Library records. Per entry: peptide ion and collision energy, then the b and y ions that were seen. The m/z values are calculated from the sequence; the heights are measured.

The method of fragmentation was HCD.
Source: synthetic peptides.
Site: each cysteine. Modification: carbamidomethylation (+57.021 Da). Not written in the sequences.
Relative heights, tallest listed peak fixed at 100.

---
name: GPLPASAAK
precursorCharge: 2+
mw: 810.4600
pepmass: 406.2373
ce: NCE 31
m_z: [147.113,155.081,218.150,268.166,272.658,289.187,376.219,447.256,544.309,657.393]
intensity: [14,79,3,10,11,4,11,8,100,19]
ion: ["y1","b2","y2","b3","y6²⁺","y3","y4","y5","y6","y7"]

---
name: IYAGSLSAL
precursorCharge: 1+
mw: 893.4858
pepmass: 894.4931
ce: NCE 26
m_z: [203.139,277.155,290.171,348.192,403.255,405.213,490.287,492.245,547.309,605.329,618.346,692.361,763.398,781.409]
intensity: [7,26,22,18,16,18,13,100,30,92,80,52,81,21]
ion: ["y2","b2","y3","b3","y4","b4","y5","b5","y6","b6","y7","b7","b8","y8"]

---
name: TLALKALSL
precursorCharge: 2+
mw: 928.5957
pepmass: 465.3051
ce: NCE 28
m_z: [132.102,215.139,219.134,286.176,332.218,358.239,399.260,403.255,414.781,527.355,531.350,598.392,644.434,711.476,715.471,798.508,828.555]
intensity: [10,50,14,11,1,1,2,1,2,1,16,4,21,6,100,5,3]
ion: ["y1","b2","y2","b3","y3","y7²⁺","b4","y4","y8²⁺","b5","y5","b6","y6","b7","y7","b8","y8"]

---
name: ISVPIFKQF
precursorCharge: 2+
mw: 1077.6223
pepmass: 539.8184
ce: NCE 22
m_z: [166.086,201.123,294.145,300.192,341.700,390.226,393.250,397.245,422.240,439.760,457.279,483.276,510.329,569.308,657.397,682.392,779.445,785.492,878.513,913.551,965.545]
intensity: [4,11,2,6,1,40,1,1,3,21,2,1,1,4,1,3,100,1,7,3,5]
ion: ["y1","b2","y2","b3","y5²⁺","y6²⁺","b7²⁺","b4","y3","y7²⁺","b8²⁺","y8²⁺","b5","y4","b6","y5","y6","b7","y7","b8","y8"]

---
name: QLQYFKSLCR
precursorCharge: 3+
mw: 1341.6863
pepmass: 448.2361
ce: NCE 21
m_z: [175.119,242.150,268.136,332.184,335.150,405.718,448.234,448.237,487.250,535.266,551.279,607.821]
intensity: [2,5,2,16,6,25,100,100,58,19,30,10]
ion: ["y1","b2","y4²⁺","y5²⁺","y2","y6²⁺","y3","b7²⁺","y7²⁺","y4","y8²⁺","y9²⁺"]

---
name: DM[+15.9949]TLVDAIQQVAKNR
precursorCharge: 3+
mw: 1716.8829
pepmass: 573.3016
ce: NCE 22
m_z: [175.119,263.070,289.162,294.185,358.214,364.117,417.257,422.243,477.201,478.785,488.294,514.304,571.817,576.270,587.362,621.352,677.894,715.421,728.418,762.334,801.935,843.480,875.418,956.564,1142.628]
intensity: [1,39,1,1,1,15,1,2,7,3,2,7,43,4,1,77,40,1,100,1,1,1,1,1,1]
ion: ["y1","b2","y2","y5²⁺","y6²⁺","b3","y3","y7²⁺","b4","y8²⁺","y4","y9²⁺","y10²⁺","b5","y5","y11²⁺","y12²⁺","y6","y13²⁺","b7","y14²⁺","y7","b8","y8","y10"]

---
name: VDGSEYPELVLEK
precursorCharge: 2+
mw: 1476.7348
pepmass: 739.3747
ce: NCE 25
m_z: [147.113,215.103,272.124,276.155,359.156,389.239,414.247,488.199,488.308,495.779,601.392,603.816,632.327,651.262,689.840,827.487,877.357,990.551,1089.510,1119.593,1202.594,1206.625,1263.647,1331.637,1378.674]
intensity: [3,17,8,4,6,15,3,8,6,2,4,1,2,11,2,100,1,51,3,23,1,8,26,1,12]
ion: ["y1","b2","b3","y2","b4","y3","y7²⁺","b5","y4","y8²⁺","y5","y10²⁺","y11²⁺","b6","y12²⁺","y7","b8","y8","b10","y9","b11","y10","y11","b12","y12"]

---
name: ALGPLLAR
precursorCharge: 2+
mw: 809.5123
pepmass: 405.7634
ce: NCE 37
m_z: [175.119,185.128,236.666,242.150,246.156,285.192,313.703,339.203,359.240,452.287,472.324,569.377,626.398,739.482]
intensity: [35,25,1,3,17,18,1,3,45,2,52,24,100,3]
ion: ["y1","b2","y4²⁺","b3","y2","y5²⁺","y6²⁺","b4","y3","b5","y4","y5","y6","y7"]

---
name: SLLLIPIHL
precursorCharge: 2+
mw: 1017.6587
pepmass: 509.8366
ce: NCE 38
m_z: [201.123,240.152,269.161,296.694,314.207,382.245,427.292,479.298,592.382,705.466,818.550]
intensity: [62,1,100,1,26,6,3,67,21,6,5]
ion: ["b2","y4²⁺","y2","y5²⁺","b3","y3","b4","y4","y5","y6","y7"]

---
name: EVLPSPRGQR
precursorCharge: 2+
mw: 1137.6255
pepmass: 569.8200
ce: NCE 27
m_z: [175.119,229.118,307.180,342.202,360.199,399.222,455.764,505.299,797.438,964.521]
intensity: [45,57,9,12,9,56,36,100,59,20]
ion: ["y1","b2","y5²⁺","b3","y3","y7²⁺","y8²⁺","y9²⁺","y7","b9"]